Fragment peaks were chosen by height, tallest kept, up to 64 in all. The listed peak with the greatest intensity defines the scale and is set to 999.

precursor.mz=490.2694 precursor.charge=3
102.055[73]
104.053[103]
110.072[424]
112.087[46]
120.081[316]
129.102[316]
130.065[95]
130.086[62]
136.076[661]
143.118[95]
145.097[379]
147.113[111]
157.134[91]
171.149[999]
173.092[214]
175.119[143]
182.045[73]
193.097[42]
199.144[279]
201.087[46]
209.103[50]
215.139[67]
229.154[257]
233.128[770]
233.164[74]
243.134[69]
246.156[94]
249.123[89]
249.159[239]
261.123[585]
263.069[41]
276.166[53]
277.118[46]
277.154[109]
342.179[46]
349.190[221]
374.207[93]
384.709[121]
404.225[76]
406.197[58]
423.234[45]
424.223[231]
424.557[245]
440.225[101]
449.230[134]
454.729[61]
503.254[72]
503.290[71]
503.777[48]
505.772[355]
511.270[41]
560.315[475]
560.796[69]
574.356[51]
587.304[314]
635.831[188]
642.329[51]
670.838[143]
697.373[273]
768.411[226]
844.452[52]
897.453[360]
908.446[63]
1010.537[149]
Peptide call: VVPYIEAHGVQTR
Confidence in the match: confident
Other contenders: none
Monoisotopic mass: 1467.7834 Da; Error: +2.0 ppm; Intensity explained: 74%; Bond coverage: 11 of 12; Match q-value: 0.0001; Protein: DegT/DnrJ/EryC1/StrS aminotransferase family protein (colD, C7G9D8); Residues: 368-380; Taxon: Roseburia intestinalis
Interpreted peaks: Imm-E 102.055 | Imm-H 110.072 | Imm-R-NH3 112.087 | Imm-Y 136.076 | a(2) 171.149 | internal-EA-CO 173.092 | y(1) 175.119 | b(2) 199.144 | internal-EA 201.087 | internal-AH 209.103 | internal-IE-CO 215.139 | internal-PY-CO 233.128 | internal-IE 243.134 | internal-YI-CO 249.159 | internal-PY 261.123 | y(2) 276.166 | internal-YI 277.154 | y(6)²⁺ 349.190 | internal-PYI 374.207 | y(7)²⁺ 384.709 | y(3) 404.225 | internal-YIE 406.197 | y(11)³⁺ 424.223 | y(11)³⁺ iso1 424.557 | y(8)-H2O²⁺ 440.225 | y(8)²⁺ 449.230 | internal-PYIE 503.254 | y(4) 503.290 | y(9)²⁺ 505.772 | y(5) 560.315 | y(10)²⁺ 587.304 | y(11)²⁺ 635.831 | y(6) 697.373 | y(7) 768.411 | y(8) 897.453 | y(9) 1010.537

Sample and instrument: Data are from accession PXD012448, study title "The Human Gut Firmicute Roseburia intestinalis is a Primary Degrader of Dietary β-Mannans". Sample: Roseburia intestinalis L1-82. Sample details: strain: L1-82; genome: PRJNA30005; medium: YCFA with 0.5% glucose; time: mid-exponential phase. Digestion: trypsin. How were the spectra acquired? On Q Exactive, using HCD.